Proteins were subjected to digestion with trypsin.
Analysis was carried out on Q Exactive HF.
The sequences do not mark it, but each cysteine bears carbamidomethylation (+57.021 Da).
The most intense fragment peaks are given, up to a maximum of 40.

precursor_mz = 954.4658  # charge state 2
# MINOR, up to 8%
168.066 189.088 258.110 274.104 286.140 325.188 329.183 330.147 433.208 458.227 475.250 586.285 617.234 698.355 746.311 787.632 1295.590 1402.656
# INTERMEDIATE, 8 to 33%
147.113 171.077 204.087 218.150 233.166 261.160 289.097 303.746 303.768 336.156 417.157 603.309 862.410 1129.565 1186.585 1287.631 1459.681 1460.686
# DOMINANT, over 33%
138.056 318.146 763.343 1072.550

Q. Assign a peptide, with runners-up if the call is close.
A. STFLGDTGGPLVCQQEAK
Estimated confidence: near certain
Alternatives: nothing close

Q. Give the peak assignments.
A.
m/z 147.113: y1
m/z 171.077: b2-H2O
m/z 189.088: b2
m/z 218.150: y2
m/z 233.166: internal FL-CO
m/z 258.110: internal QE
m/z 261.160: internal FL
m/z 274.104: internal GDT
m/z 286.140: internal LGD
m/z 289.097: internal CQ
m/z 318.146: b3-H2O
m/z 325.188: internal GGPL
m/z 329.183: y3-H2O
m/z 336.156: b3
m/z 417.157: internal CQQ
m/z 433.208: internal FLGD
m/z 458.227: y4-NH3
m/z 475.250: y4
m/z 586.285: y5-NH3
m/z 603.309: y5
m/z 746.311: y6-NH3
m/z 763.343: y6
m/z 862.410: y7
m/z 1072.550: y9
m/z 1129.565: y10
m/z 1186.585: y11
m/z 1287.631: y12
m/z 1402.656: y13
m/z 1459.681: y14
m/z 1460.686: y14 isotope